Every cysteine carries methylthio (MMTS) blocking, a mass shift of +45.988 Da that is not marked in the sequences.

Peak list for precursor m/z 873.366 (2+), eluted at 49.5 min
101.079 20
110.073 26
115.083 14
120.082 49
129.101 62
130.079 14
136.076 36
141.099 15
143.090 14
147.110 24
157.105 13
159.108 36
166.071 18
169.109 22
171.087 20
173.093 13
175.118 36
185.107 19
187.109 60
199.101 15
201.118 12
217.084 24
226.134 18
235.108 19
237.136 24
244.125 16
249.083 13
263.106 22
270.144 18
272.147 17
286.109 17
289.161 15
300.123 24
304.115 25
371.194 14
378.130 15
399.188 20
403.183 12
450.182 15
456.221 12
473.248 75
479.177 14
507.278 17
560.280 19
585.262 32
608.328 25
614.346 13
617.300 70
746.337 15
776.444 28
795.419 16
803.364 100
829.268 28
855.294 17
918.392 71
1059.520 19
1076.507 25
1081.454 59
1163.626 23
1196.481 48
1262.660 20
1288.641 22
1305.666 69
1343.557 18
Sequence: VSTDFDYDGEGSPSGGR
ID confidence: 0.99
PTMs: none
Elemental formula: C72H104N20O31
Matched intensity: 46%
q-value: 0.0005
Observed mass: 1744.717 Da
Order taken from the database: V1-S2, T3-D4, P13-S14
Interpreted peaks: imm(F) = 120.082, imm(Y) = 136.076, y1 = 175.118, b2 = 187.109, internal TD = 217.084, b3-H2O = 270.144, y3 = 289.161, internal STD = 304.115, internal DFD = 378.130, b4 = 403.183, y5-NH3 = 456.221, y5 = 473.248, internal TDFD = 479.177, y6 = 560.280, y7 = 617.300, y8 = 746.337, y9 = 803.364, y10 = 918.392, y11 = 1081.454, y12 = 1196.481, y13 = 1343.557

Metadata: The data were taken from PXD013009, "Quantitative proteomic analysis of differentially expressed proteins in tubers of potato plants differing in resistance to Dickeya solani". Organism of origin: Solanum tuberosum. The study compares tuber proteomes of potato cultivars and diploid Solanum hybrid clones that are highly resistant or susceptible to the soft-rot bacterium Dickeya solani. Tubers were wounded and inoculated with bacteria, mock-inoculated with water, or left intact, and sampled 8 hours later for label-free proteomics. The sample: material: tuber tissue. Digestion protease: trypsin. Recorded on Q Exactive.